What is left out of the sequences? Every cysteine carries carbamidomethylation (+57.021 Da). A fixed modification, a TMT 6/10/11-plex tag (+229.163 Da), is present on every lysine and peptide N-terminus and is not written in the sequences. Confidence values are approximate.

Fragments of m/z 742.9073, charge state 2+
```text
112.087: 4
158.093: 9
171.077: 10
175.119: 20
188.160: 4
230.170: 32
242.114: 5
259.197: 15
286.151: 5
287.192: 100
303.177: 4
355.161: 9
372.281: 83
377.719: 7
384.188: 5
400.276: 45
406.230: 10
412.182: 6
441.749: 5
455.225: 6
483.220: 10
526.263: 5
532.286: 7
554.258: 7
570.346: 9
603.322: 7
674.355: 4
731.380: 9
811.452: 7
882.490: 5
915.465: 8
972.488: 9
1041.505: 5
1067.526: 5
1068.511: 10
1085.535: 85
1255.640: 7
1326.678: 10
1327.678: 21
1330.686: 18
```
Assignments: 175.119 = y(1), 303.177 = y(3), 532.286 = y(6), 603.322 = y(7), 674.355 = y(8), 731.380 = y(9), 915.465 = y(11), 972.488 = y(12), 1085.535 = y(13), 287.192 = b(1), 400.276 = b(2), 570.346 = b(4), 811.452 = b(7), 882.490 = b(8), 158.093 = y(1)-NH3, 286.151 = y(3)-NH3, 1067.526 = y(13)-H2O, 1068.511 = y(13)-NH3, 259.197 = a(1), 372.281 = a(2), 171.077 = int P[+15.9949]G, 242.114 = int GP[+15.9949]A, 355.161 = int P[+15.9949]GP[+15.9949]A, 384.188 = int P[+15.9949]AGAA, 412.182 = int P[+15.9949]GP[+15.9949]AG, 483.220 = int P[+15.9949]GP[+15.9949]AGA, 112.087 = imm R-NH3, 230.170 = intact tag
Best candidate: GIP[+15.9949]GP[+15.9949]AGAAGATGAR, probability 75%
Precursor neutral mass: 1483.800 Da

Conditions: The sample under study is from Mus musculus. For digestion, trypsin was used. Instrument = Q Exactive HF.